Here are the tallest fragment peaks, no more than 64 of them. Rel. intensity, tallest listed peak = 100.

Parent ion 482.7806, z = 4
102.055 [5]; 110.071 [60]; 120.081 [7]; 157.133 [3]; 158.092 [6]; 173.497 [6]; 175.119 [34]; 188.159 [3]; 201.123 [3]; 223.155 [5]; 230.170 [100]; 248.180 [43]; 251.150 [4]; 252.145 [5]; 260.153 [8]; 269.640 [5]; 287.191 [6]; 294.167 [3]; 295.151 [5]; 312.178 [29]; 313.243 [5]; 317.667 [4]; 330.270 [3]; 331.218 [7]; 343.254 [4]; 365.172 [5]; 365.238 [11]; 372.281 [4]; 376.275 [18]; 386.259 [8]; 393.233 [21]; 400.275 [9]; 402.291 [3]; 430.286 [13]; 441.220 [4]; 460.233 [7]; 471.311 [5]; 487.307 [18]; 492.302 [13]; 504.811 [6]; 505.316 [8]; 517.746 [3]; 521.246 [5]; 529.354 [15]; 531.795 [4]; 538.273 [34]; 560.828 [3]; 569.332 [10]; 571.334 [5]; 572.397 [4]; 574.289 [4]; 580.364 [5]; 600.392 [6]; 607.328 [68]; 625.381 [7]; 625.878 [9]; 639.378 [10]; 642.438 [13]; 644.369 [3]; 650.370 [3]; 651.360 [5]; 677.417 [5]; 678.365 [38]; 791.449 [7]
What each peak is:
m/z 102.06: imm(E)
m/z 110.07: imm(H)
m/z 158.09: y1-NH3
m/z 175.12: y1
m/z 230.17: cleaved tag
m/z 269.64: y4++
m/z 294.17: y2-H2O
m/z 295.15: y2-NH3
m/z 312.18: y2
m/z 317.67: y5-NH3++
m/z 365.24: a1
m/z 393.23: b1
m/z 441.22: y3
m/z 487.31: internal EK[TMT6plex]
m/z 492.30: b2
m/z 504.81: y6++
m/z 521.25: y4-NH3
m/z 538.27: y4
m/z 569.33: y7++
m/z 600.39: internal LEK[TMT6plex]
m/z 607.33: b3
m/z 625.88: y8++
m/z 639.38: b7++
m/z 650.37: a4
m/z 651.36: y5
m/z 678.37: b4
m/z 791.45: b5
Rank 1: [TMT6plex]-YVDALEK[TMT6plex]LPEHR
How sure: 0.99
Modifications: a TMT 6/10/11-plex tag on the N-terminus and a TMT 6/10/11-plex tag on K7; Elemental formula: C82[13C]8H144N20[15N]2O24; Calculated mass: 1927.0933 Da; Mass error: +0.0 ppm; Share of listed intensity explained: 66%; Backbone bonds with an ion: 11 of 11; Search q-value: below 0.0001; Protein match: Inactive ADP-ribosyltransferase ARH2 (ADPRHL1, A0A4X1U197); Protein positions: 87-98; Species: Sus scrofa; Precursor neutral mass: 1927.093 Da; Order not shown by the fragments: none

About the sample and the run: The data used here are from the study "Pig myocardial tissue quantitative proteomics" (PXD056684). Source species: Sus scrofa domesticus. The sample: strain: Large White; material: myocardial tissue. Digestion: trypsin. For these measurements the instrument was Orbitrap Fusion and fragmentation was done by HCD.